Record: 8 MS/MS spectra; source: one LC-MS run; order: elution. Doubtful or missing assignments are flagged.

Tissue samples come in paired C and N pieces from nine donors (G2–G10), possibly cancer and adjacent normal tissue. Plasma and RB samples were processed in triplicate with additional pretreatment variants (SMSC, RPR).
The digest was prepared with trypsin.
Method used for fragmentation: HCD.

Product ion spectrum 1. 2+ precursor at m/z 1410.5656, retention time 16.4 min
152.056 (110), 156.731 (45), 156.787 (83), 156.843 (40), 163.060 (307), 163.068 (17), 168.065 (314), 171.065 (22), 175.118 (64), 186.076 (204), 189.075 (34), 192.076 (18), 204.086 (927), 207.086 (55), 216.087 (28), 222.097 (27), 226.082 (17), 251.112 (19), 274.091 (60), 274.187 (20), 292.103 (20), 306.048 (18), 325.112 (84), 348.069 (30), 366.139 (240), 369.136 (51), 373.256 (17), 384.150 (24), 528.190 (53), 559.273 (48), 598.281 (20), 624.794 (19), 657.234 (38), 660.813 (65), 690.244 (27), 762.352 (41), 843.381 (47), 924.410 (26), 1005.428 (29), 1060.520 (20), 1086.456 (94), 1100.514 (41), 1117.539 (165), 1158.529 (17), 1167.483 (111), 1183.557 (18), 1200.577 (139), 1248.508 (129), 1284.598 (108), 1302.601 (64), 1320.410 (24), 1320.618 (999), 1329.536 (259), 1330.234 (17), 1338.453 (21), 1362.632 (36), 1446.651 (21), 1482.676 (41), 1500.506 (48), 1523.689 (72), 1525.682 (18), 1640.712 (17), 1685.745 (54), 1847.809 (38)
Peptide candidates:
  GPTNNTC(cam)VVR, glycosylated (about 1703 Da of glycan, composition uncertain) [90%]
Observed mass: 2819.117 Da
Fragment ions: 168.065 (HexNAc-2H2O), 175.118 (y1), 186.076 (HexNAc-H2O), 204.086 (HexNAc), 274.187 (y2), 366.139 (HexHexNAc), 373.256 (y3), 528.190 (Hex2HexNAc), 559.273 (Y0 2+), 660.813 (Y1 2+), 762.352 (Y2 2+), 843.381 (Y3 2+), 924.410 (Y4 2+), 1005.428 (Y5 2+), 1060.520 (y9), 1117.539 (Y0), 1320.618 (Y1), 1523.689 (Y2), 1685.745 (Y3), 1847.809 (Y4)

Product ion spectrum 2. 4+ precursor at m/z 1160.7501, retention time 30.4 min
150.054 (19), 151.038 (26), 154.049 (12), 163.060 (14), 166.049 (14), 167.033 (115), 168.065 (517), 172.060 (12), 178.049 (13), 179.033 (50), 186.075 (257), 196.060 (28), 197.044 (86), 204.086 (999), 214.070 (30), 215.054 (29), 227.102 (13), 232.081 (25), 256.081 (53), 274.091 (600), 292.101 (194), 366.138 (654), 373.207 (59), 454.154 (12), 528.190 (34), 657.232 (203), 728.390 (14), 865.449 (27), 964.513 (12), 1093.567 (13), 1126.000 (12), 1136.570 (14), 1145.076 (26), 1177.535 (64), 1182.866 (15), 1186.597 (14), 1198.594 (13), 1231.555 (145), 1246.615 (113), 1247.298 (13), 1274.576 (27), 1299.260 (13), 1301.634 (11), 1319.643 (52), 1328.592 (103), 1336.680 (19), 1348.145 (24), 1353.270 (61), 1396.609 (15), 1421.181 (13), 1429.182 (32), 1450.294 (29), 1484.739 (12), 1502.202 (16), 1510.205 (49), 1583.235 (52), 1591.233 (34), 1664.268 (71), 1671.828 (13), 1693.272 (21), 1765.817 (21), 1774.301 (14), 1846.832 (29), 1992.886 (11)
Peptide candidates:
  IFDKN(HexNAc4Hex5Fuc1NeuAc2)STFGSVEVHNLQPEK [90%]
Mods: an N-glycan of composition HexNAc4Hex5Fuc1NeuAc2 on N5 | Precursor error: -0.6 ppm | Observed mass: 4638.971 Da
Fragment ions: 168.065 (HexNAc-2H2O), 186.075 (HexNAc-H2O), 204.086 (HexNAc), 227.102 (internal-PE), 274.091 (NeuAc-H2O), 292.101 (NeuAc), 366.138 (HexHexNAc), 373.207 (y3), 528.190 (Hex2HexNAc), 657.232 (HexHexNAcNeuAc), 728.390 (y6), 865.449 (y7), 964.513 (y8), 1093.567 (y9), 1145.076 (Y0 2+), 1246.615 (Y1 2+), 1319.643 (y12-NH3), 1336.680 (y12), 1348.145 (Y2 2+), 1421.181 (Y2+Fuc 2+), 1429.182 (Y3 2+), 1510.205 (Y4 2+), 1591.233 (Y5 2+), 1671.828 (y15)

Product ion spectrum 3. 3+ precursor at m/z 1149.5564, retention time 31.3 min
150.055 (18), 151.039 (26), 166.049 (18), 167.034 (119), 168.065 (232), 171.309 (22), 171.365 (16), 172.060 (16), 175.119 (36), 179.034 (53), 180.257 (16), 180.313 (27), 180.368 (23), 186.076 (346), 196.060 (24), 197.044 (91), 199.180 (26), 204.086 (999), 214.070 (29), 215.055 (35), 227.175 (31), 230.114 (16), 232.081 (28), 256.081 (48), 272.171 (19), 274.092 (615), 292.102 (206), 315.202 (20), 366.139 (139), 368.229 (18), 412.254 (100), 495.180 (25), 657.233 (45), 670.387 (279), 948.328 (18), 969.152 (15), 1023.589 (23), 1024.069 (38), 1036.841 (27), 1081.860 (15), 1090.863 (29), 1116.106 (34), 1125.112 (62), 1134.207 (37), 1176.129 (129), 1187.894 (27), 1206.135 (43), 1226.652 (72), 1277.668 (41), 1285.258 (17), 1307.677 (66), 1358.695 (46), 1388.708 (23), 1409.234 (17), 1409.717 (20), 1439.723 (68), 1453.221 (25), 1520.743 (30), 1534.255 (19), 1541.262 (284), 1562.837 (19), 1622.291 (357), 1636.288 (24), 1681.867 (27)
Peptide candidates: no confident match
Observed mass: 3445.647 Da

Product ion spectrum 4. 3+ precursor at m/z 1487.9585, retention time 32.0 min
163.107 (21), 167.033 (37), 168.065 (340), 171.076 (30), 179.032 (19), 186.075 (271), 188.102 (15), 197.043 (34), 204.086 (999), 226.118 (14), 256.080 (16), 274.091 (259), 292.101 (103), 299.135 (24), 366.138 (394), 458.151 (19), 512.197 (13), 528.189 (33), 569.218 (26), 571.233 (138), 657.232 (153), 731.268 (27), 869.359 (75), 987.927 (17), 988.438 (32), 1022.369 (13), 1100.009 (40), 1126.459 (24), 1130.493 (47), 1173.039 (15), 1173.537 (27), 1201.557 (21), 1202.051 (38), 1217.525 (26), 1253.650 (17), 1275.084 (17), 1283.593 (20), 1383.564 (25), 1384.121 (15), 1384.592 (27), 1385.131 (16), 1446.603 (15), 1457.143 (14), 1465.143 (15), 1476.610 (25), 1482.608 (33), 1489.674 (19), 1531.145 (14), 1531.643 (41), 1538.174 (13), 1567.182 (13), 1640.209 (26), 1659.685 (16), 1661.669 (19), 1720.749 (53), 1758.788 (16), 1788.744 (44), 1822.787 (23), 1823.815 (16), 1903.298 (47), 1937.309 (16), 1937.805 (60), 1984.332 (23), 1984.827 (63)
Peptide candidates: unassigned
Observed mass: 4460.854 Da

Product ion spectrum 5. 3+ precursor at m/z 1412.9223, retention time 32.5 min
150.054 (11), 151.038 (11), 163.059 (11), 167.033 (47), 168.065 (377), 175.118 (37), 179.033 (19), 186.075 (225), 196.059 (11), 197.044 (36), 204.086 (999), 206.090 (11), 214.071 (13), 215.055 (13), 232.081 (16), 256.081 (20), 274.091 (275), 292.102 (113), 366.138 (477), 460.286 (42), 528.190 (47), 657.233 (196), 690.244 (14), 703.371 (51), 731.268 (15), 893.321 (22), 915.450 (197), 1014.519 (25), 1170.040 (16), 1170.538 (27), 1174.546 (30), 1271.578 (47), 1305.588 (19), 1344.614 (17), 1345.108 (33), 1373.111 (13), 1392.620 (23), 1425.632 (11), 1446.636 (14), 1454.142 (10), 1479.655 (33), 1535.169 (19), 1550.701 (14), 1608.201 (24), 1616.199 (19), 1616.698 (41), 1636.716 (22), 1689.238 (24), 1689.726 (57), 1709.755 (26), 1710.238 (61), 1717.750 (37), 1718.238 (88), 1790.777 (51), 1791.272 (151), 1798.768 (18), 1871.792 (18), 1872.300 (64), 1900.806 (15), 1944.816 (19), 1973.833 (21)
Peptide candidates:
  GLTFQQN(HexNAc4Hex4Fuc1NeuAc1)ASSMC(cam)VPDQDTAIR [90%]
Mods: an N-glycan of composition HexNAc4Hex4Fuc1NeuAc1 on N7 and carbamidomethylation on C12 | Precursor error: -1.2 ppm | Observed mass: 4235.745 Da
Fragment ions: 168.065 (HexNAc-2H2O), 175.118 (y1), 186.075 (HexNAc-H2O), 204.086 (HexNAc), 274.091 (NeuAc-H2O), 292.102 (NeuAc), 366.138 (HexHexNAc), 460.286 (y4), 528.190 (Hex2HexNAc), 657.233 (HexHexNAcNeuAc), 703.371 (y6), 915.450 (y8), 1014.519 (y9), 1170.040 (Y0 2+), 1170.538 (Y0 2+ isotope), 1174.546 (y10), 1271.578 (Y1 2+), 1305.588 (y11), 1344.614 (Y1+Fuc 2+), 1345.108 (Y1+Fuc 2+ isotope), 1373.111 (Y2 2+), 1392.620 (y12), 1454.142 (Y3 2+), 1479.655 (y13), 1535.169 (Y4 2+), 1550.701 (y14), 1616.199 (Y5 2+), 1616.698 (Y5 2+ isotope), 1636.716 (b15)

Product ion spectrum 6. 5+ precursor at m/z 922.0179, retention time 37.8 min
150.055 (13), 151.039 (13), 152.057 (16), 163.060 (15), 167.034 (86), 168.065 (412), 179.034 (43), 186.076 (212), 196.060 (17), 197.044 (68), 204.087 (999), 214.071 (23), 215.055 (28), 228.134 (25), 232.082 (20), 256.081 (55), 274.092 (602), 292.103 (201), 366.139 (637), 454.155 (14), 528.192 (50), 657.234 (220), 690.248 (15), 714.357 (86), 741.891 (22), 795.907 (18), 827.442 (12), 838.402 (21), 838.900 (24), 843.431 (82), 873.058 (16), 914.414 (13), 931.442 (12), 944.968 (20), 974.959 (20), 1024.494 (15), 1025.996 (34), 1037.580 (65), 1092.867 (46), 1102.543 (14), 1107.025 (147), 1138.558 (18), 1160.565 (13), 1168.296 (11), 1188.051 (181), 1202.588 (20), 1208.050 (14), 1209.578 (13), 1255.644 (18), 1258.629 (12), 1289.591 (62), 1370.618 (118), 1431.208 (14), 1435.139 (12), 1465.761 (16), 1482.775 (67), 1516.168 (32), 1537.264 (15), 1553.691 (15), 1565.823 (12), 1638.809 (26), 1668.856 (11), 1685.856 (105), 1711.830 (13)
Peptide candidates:
  VN(HexNAc3Hex3Fuc1NeuAc1)GTWLQAGVVSWGEGC(cam)AQPNRPGIYTR [90%]
Mods: an N-glycan of composition HexNAc3Hex3Fuc1NeuAc1 on N2 and carbamidomethylation on C17 | Precursor error: +0.9 ppm | Observed mass: 4605.053 Da
Fragment ions: 168.065 (HexNAc-2H2O), 186.076 (HexNAc-H2O), 204.087 (HexNAc), 228.134 (internal-AGV), 274.092 (NeuAc-H2O), 292.103 (NeuAc), 366.139 (HexHexNAc), 528.192 (Hex2HexNAc), 657.234 (HexHexNAcNeuAc), 838.402 (y15 2+), 838.900 (y15 2+ isotope), 931.442 (y16 2+), 974.959 (y17 2+), 1024.494 (y18 2+), 1092.867 (Y1 3+), 1102.543 (y20 2+), 1160.565 (Y2 3+), 1258.629 (y23 2+), 1537.264 (Y0 2+), 1638.809 (Y1 2+), 1711.830 (Y1+Fuc 2+)

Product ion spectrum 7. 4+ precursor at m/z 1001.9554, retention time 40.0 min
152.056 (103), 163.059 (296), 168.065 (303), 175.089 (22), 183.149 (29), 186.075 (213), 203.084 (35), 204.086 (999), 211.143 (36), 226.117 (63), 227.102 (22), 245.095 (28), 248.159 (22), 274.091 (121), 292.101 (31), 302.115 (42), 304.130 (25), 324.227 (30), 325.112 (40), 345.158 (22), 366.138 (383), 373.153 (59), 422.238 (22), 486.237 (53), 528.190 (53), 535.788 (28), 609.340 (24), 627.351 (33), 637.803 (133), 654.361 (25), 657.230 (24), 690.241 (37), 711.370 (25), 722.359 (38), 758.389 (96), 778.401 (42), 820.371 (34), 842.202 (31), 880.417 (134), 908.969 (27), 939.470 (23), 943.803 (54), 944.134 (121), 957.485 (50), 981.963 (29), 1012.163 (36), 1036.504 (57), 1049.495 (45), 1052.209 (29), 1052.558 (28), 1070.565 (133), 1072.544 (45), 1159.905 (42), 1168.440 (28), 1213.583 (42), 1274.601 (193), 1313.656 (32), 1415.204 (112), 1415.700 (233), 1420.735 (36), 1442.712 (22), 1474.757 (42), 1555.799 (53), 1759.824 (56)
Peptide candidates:
  MATPLLMQALPM(ox)GALPQGPMQNATK plus an N-glycan near 1378 Da; its composition is open [90%]
Observed mass: 4003.792 Da
Fragment ions: 168.065 (HexNAc-2H2O), 175.089 (a2), 183.149 (internal-PL-CO), 186.075 (HexNAc-H2O), 203.084 (b2), 204.086 (HexNAc), 211.143 (internal-PL), 226.117 (internal-PQ), 245.095 (internal-PM(ox)), 248.159 (y2), 302.115 (internal-PM(ox)G), 304.130 (b3), 324.227 (internal-PLL), 366.138 (HexHexNAc), 373.153 (internal-PM(ox)GA), 486.237 (internal-PM(ox)GAL), 528.190 (Hex2HexNAc), 609.340 (b6-H2O), 627.351 (b6), 654.361 (internal-PLLMQA), 758.389 (b7), 880.417 (Y5 4+), 939.470 (b9-H2O), 943.803 (Y1 3+), 944.134 (Y1 3+ isotope), 957.485 (b9), 1052.558 (b10-H2O), 1070.565 (b10), 1313.656 (Y0 2+), 1415.204 (Y1 2+), 1415.700 (Y1 2+ isotope), 1442.712 (b14), 1555.799 (b15), 1759.824 (Y5 2+)

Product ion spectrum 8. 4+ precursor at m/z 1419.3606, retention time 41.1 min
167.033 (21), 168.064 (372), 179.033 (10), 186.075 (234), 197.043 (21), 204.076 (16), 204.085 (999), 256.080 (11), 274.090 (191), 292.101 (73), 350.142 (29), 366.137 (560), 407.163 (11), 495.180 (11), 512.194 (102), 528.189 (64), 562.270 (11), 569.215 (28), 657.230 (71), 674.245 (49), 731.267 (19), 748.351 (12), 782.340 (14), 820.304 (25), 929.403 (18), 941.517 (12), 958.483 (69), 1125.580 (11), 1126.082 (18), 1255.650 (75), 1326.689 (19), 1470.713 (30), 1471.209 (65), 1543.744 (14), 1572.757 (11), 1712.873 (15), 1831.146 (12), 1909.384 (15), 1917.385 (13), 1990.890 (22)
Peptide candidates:
  NPNNDQVFPNGTLAPSIPIWGGSWR with an N-glycan of about 2936 Da, composition not settled, taking the precursor as the M+1 isotope peak [90%]
Observed mass: 5673.413 Da
Fragment ions: 168.064 (HexNAc-2H2O), 186.075 (HexNAc-H2O), 204.085 (HexNAc), 274.090 (NeuAc-H2O), 292.101 (NeuAc), 366.137 (HexHexNAc), 512.194 (HexHexNAcFuc), 528.189 (Hex2HexNAc), 562.270 (y5), 657.230 (HexHexNAcNeuAc), 748.351 (y6), 782.340 (b7), 929.403 (b8), 958.483 (y8), 1255.650 (y11), 1326.689 (y12), 1470.713 (Y1 2+), 1471.209 (Y1 2+ isotope), 1543.744 (Y1+Fuc 2+)